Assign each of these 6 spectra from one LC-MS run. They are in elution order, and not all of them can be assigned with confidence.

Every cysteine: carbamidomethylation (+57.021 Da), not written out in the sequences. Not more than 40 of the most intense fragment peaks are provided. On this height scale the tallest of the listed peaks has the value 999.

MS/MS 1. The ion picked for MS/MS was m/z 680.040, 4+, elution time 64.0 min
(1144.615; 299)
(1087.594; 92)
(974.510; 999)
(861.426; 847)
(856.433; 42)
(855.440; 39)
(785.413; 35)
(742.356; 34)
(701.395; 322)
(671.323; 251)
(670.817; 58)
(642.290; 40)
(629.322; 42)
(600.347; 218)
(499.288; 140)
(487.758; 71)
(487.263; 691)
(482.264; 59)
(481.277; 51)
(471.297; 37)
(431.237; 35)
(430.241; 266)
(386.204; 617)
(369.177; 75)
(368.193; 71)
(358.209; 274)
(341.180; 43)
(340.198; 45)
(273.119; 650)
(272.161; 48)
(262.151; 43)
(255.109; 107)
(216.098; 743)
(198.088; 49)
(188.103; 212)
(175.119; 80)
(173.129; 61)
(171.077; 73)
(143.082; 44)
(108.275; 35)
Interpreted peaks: no assignments
Ranking: no confident match
Neutral mass: 2716.131 Da

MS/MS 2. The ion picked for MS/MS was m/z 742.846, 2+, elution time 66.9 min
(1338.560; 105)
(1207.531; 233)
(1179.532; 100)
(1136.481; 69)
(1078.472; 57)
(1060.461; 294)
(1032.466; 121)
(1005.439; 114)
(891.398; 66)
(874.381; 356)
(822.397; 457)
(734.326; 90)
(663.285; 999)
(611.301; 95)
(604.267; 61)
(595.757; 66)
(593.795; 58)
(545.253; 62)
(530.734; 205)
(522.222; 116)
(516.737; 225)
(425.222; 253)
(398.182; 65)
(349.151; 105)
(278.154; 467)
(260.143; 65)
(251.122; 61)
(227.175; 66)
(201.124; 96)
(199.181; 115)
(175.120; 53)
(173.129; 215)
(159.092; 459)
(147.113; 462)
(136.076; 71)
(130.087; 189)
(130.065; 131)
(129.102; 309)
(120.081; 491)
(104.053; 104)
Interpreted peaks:
m/z 147.113: y1 +K
m/z 278.154: y2 +M
m/z 425.222: y3 +F
m/z 611.301: y4 +W
m/z 822.397: y6 +PN
m/z 663.285: b6
m/z 874.381: b8 +PN
m/z 1060.461: b9 +W
m/z 530.734: b9^2
m/z 1207.531: b10 +F
m/z 604.267: b10^2
m/z 1338.560: b11 +M
m/z 129.102: y1-H2O
m/z 130.087: y1-NH3
m/z 260.143: y2-H2O
m/z 522.222: b9-NH3^2
m/z 595.757: b10-NH3^2
m/z 1032.466: a9
m/z 1179.532: a10
m/z 734.326: precursor-NH3^2
m/z 398.182: internal-PNW
m/z 545.253: internal-PNWF
m/z 104.053: M immonium
m/z 120.081: F immonium
m/z 136.076: Y immonium
m/z 159.092: W immonium
Ranking:
#1 GNYRGDPNWFMK	fairly confident, 85%
Explained intensity: 81% | Backbone bonds with an ion: 5 of 11 | Organism: Mus musculus | Neutral mass: 1483.677 Da

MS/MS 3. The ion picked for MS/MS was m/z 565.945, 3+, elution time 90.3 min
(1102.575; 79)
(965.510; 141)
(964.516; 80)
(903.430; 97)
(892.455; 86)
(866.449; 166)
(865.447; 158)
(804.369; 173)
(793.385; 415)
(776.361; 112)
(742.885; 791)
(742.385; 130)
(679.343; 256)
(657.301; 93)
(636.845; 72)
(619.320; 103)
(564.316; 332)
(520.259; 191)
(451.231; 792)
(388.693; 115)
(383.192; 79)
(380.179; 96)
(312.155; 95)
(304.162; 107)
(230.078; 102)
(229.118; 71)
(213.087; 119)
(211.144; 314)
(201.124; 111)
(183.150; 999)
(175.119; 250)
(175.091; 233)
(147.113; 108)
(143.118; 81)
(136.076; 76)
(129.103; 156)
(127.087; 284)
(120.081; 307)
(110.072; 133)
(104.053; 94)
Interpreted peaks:
m/z 175.119: y1 +R
m/z 304.162: y2 +E
m/z 451.231: y3 +F
m/z 564.316: y4 +I
m/z 679.343: y5 +D
m/z 793.385: y6 +N
m/z 892.455: y7 +V
m/z 804.369: b8
m/z 776.361: y6-NH3
m/z 175.091: a2
m/z 104.053: M immonium
m/z 120.081: F immonium
Ranking:
#1 AMGIMNSVVNDIFER	leaning, 75%
Neutral mass: 1694.813 Da

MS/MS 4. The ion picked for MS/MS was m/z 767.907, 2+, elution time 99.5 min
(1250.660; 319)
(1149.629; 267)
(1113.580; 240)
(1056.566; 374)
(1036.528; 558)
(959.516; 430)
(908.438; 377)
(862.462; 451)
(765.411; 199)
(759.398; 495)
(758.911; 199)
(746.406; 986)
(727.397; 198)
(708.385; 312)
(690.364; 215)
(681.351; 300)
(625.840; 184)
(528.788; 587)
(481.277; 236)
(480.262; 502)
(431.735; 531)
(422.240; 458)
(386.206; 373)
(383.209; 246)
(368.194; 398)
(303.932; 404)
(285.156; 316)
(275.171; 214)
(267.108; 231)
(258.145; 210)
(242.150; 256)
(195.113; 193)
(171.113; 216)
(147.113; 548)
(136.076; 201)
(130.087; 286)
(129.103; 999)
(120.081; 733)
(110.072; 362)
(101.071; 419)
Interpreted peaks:
m/z 147.113: y1 +K
m/z 275.171: y2 +Q
m/z 422.240: y3 +F
m/z 908.438: y7
m/z 1036.528: y8 +K
m/z 1149.629: y9 +L
m/z 1250.660: y10 +T
m/z 625.840: y10^2
m/z 285.156: b2 +(+43.01)-LQ
m/z 386.206: b3 +T
m/z 1113.580: b9
m/z 130.087: y1-NH3
m/z 258.145: y2-NH3
m/z 681.351: y11-NH3^2
m/z 368.194: b3-H2O
m/z 481.277: b4-H2O
m/z 129.103: a1
m/z 758.911: precursor-H2O^2
m/z 759.398: precursor-NH3^2
m/z 101.071: Q immonium
m/z 120.081: F immonium
Ranking:
#1 (+43.01)-LQTLKEELDFQK	fairly confident, 90%
Explained intensity: 54% | Backbone bonds with an ion: 7 of 11 | Organism: Mus musculus | Neutral mass: 1533.799 Da

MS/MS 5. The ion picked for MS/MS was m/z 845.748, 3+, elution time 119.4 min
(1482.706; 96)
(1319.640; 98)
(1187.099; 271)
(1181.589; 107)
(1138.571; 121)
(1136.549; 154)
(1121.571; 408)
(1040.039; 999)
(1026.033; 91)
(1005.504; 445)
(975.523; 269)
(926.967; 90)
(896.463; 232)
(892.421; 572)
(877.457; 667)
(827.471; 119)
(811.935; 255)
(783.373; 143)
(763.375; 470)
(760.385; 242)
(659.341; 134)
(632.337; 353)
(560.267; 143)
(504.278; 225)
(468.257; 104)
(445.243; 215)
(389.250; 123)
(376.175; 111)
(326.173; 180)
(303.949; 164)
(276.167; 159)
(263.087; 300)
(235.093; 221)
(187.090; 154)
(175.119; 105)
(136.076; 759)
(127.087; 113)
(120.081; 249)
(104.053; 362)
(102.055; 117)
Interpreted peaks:
m/z 1319.640: y11
m/z 1482.706: y12 +Y
m/z 1136.549: y19^2
m/z 263.087: b2 +MM
m/z 376.175: b3 +L
m/z 235.093: a2
m/z 102.055: E immonium
m/z 104.053: M immonium
m/z 120.081: F immonium
m/z 136.076: Y immonium
Ranking:
#1 MMLFDTSILYCYEASLAHQIK at M+1	tentative, 45%
#2 EFSSQLAGQVNVEMDAAPGVDLTR at M+1	doubtful, 5%
The fragments do not clearly separate these candidates.
Neutral mass: 2534.222 Da (M+1 peak)

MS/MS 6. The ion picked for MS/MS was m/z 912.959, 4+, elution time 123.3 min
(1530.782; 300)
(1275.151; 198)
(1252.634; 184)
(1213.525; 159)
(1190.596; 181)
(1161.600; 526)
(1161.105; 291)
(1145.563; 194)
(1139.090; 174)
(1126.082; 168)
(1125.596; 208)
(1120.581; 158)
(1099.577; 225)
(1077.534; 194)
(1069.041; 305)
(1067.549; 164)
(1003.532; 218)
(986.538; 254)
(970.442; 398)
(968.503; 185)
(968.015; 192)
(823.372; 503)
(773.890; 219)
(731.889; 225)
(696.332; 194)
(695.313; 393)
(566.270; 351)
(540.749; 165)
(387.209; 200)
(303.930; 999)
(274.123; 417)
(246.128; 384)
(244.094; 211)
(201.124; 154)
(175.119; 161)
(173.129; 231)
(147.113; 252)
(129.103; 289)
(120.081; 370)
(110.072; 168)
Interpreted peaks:
m/z 175.119: y1 +R
m/z 566.270: y4 +NYN
m/z 695.313: y5 +E
m/z 823.372: y6 +Q
m/z 970.442: y7 +F
m/z 1213.525: y9 +DQ
m/z 274.123: b2 +CL
m/z 387.209: b3 +I
m/z 968.015: b17^2
m/z 1003.532: b18^2 +A
m/z 1069.041: b19^2 +M
m/z 1125.596: b20^2 +L
m/z 1161.105: b21^2 +A
m/z 1275.151: b23^2 +LD
m/z 540.749: y8-H2O^2
m/z 246.128: a2
m/z 244.094: internal-DQ
m/z 110.072: H immonium
m/z 120.081: F immonium
m/z 1161.600: b21^2+i
Ranking:
#1 CLIADFSKPEAPLEIHLAMLALDQFQENYNR at M+2	fairly confident, 90%
Explained intensity: 54% | Backbone bonds with an ion: 14 of 30 | Organism: Mus musculus | Neutral mass: 3647.807 Da (M+2 peak)

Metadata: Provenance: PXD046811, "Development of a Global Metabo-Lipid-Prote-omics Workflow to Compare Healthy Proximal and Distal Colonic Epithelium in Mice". The sample originates from Mus musculus. Conditions of this sample: genotype: wild type; health: healthy. The digestion used trypsin. Instrument and fragmentation method: Q Exactive HF-X, HCD.